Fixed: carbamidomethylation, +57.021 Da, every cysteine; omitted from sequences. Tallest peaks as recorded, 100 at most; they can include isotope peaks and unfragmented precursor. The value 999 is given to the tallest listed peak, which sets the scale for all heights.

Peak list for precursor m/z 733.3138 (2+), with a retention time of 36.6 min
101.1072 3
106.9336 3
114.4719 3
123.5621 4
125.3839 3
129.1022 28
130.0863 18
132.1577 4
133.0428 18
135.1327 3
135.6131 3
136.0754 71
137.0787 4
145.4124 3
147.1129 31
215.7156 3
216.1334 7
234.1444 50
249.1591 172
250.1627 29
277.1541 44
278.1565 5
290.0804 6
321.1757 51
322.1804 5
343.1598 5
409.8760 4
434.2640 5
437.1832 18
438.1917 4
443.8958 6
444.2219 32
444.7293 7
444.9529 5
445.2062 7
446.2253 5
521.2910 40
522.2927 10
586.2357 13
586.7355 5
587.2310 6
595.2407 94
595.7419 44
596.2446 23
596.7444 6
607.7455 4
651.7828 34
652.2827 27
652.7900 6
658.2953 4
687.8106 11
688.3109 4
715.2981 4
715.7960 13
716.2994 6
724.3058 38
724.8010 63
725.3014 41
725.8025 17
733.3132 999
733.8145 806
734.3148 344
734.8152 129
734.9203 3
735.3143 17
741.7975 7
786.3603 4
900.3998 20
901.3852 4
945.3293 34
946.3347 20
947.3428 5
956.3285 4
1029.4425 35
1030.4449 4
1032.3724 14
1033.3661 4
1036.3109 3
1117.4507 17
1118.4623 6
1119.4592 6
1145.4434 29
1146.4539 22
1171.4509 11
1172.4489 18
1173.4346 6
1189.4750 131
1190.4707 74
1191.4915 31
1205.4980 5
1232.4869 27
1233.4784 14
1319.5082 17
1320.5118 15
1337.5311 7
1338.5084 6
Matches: {"YICENQDSISSK with a sodium ion in place of a proton (+21.982 Da) (unlocalised)": "90%"}
Species: Homo sapiens
Observed mass: 1464.613 Da
Assigned peaks:
- imm K, 101.1072
- y1-18, 129.1022
- y1-17, 130.0863
- imm C(cam), 133.0428
- imm Y, 136.0754
- imm Y iso1, 137.0787
- y1, 147.1129
- y2-18, 216.1334
- y2, 234.1444
- a2, 249.1591
- a2 iso1, 250.1627
- b2, 277.1541
- b2 iso1, 278.1565
- CE internal, 290.0804
- y3, 321.1757
- y3 iso1, 322.1804
- y4, 434.2640
- b3, 437.1832
- y5, 521.2910
- y5 iso1, 522.2927
- y10-18^2, 586.2357
- y10-18^2 iso1, 586.7355
- y10^2, 595.2407
- y10^2 iso1, 595.7419
- y10^2 iso2, 596.2446
- y10^2 iso3, 596.7444
- y11^2, 651.7828
- y11^2 iso1, 652.2827
- y11^2 iso2, 652.7900
- y6, 658.2953
- prec-18^2, 724.3058
- prec-17^2, 724.8010
- prec-17^2 iso1, 725.3014
- prec-17^2 iso2, 725.8025
- prec^2, 733.3132
- prec^2 iso1, 733.8145
- prec^2 iso2, 734.3148
- prec^2 iso3, 734.8152
- y7, 786.3603
- y8, 900.3998
- b7, 945.3293
- b7 iso1, 946.3347
- b7 iso2, 947.3428
- y9, 1029.4425
- y9 iso1, 1030.4449
- b8, 1032.3724
- a9, 1117.4507
- a9 iso1, 1118.4623
- a9 iso2, 1119.4592
- b9, 1145.4434
- b9 iso1, 1146.4539
- y10-18, 1171.4509
- y10-17, 1172.4489
- y10, 1189.4750
- y10 iso1, 1190.4707
- b10, 1232.4869
- b11, 1319.5082
- b11 iso1, 1320.5118

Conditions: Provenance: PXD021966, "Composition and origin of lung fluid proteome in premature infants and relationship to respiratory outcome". Organism(s): Homo sapiens. Experimental condition: material: tracheal aspirate; clinical group: intubated premature infant with lung injury. The proteins underwent trypsin digestion. Which instrument and fragmentation? Q Exactive and HCD.